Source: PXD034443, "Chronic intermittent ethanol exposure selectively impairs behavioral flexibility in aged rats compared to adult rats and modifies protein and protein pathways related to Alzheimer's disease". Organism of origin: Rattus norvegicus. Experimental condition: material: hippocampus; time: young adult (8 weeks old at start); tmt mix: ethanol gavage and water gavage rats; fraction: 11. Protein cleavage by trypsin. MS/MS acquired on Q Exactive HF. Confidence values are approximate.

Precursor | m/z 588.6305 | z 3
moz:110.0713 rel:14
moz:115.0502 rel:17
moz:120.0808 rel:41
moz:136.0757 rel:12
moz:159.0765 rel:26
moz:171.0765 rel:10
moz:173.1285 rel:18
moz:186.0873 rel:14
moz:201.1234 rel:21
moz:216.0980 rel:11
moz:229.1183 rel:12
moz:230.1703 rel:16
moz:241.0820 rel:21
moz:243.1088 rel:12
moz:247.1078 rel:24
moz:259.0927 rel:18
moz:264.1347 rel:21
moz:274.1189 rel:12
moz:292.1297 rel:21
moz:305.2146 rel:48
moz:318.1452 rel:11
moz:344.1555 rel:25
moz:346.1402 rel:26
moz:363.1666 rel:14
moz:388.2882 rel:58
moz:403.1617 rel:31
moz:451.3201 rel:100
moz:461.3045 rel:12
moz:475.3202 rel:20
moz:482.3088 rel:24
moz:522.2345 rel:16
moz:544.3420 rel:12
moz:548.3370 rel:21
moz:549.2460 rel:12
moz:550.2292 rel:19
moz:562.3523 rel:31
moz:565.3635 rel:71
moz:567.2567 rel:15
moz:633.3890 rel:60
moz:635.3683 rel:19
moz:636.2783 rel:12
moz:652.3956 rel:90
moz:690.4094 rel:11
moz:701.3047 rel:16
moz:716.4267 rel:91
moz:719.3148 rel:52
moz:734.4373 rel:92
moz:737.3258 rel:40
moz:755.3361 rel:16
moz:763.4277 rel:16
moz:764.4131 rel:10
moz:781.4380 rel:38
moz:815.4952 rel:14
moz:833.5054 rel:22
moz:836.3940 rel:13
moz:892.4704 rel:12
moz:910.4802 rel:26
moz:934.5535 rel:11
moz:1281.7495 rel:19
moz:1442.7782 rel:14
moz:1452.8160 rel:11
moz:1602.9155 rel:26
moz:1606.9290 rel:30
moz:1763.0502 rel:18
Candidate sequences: {"QYAGFSTVEESNK(tmtpro)": 0.99}
Formula: C71[13C]7H119N17[15N]2O27; Error: -0.1 ppm; Bond coverage: 9 of 12; Neutral mass: 1762.870 Da; Order not shown by the fragments: Q1-Y2, G4-F5, S6-T7
Annotated peaks:
moz:110.0713 rel:14 ann:?
moz:115.0502 rel:17 ann:?
moz:120.0808 rel:41 ann:immonium F
moz:136.0757 rel:12 ann:immonium Y
moz:159.0765 rel:26 ann:?
moz:171.0765 rel:10 ann:?
moz:173.1285 rel:18 ann:int. TV-28
moz:186.0873 rel:14 ann:?
moz:201.1234 rel:21 ann:int. TV
moz:216.0980 rel:11 ann:?
moz:229.1183 rel:12 ann:int. VE
moz:230.1703 rel:16 ann:?
moz:241.0820 rel:21 ann:int. EE-18
moz:243.1088 rel:12 ann:?
moz:247.1078 rel:24 ann:?
moz:259.0927 rel:18 ann:int. EE
moz:264.1347 rel:21 ann:a2
moz:274.1189 rel:12 ann:b2-18
moz:292.1297 rel:21 ann:b2
moz:305.2146 rel:48 ann:whole tag
moz:318.1452 rel:11 ann:?
moz:344.1555 rel:25 ann:?
moz:346.1402 rel:26 ann:b3-17
moz:363.1666 rel:14 ann:b3
moz:388.2882 rel:58 ann:?
moz:403.1617 rel:31 ann:b4-17
moz:451.3201 rel:100 ann:y1
moz:461.3045 rel:12 ann:?
moz:475.3202 rel:20 ann:?
moz:482.3088 rel:24 ann:?
moz:522.2345 rel:16 ann:?
moz:544.3420 rel:12 ann:?
moz:548.3370 rel:21 ann:y2-17
moz:549.2460 rel:12 ann:b5-18
moz:550.2292 rel:19 ann:b5-17
moz:562.3523 rel:31 ann:?
moz:565.3635 rel:71 ann:y2
moz:567.2567 rel:15 ann:b5
moz:633.3890 rel:60 ann:?
moz:635.3683 rel:19 ann:y3-17
moz:636.2783 rel:12 ann:b6-18
moz:652.3956 rel:90 ann:y3
moz:690.4094 rel:11 ann:?
moz:701.3047 rel:16 ann:?
moz:716.4267 rel:91 ann:?
moz:719.3148 rel:52 ann:?
moz:734.4373 rel:92 ann:?
moz:737.3258 rel:40 ann:b7-18
moz:755.3361 rel:16 ann:b7
moz:763.4277 rel:16 ann:y4-18
moz:764.4131 rel:10 ann:y4-17
moz:781.4380 rel:38 ann:y4
moz:815.4952 rel:14 ann:?
moz:833.5054 rel:22 ann:?
moz:836.3940 rel:13 ann:b8-18
moz:892.4704 rel:12 ann:y5-18
moz:910.4802 rel:26 ann:y5
moz:934.5535 rel:11 ann:?
moz:1281.7495 rel:19 ann:?
moz:1442.7782 rel:14 ann:?
moz:1452.8160 rel:11 ann:?
moz:1602.9155 rel:26 ann:?
moz:1606.9290 rel:30 ann:?
moz:1763.0502 rel:18 ann:?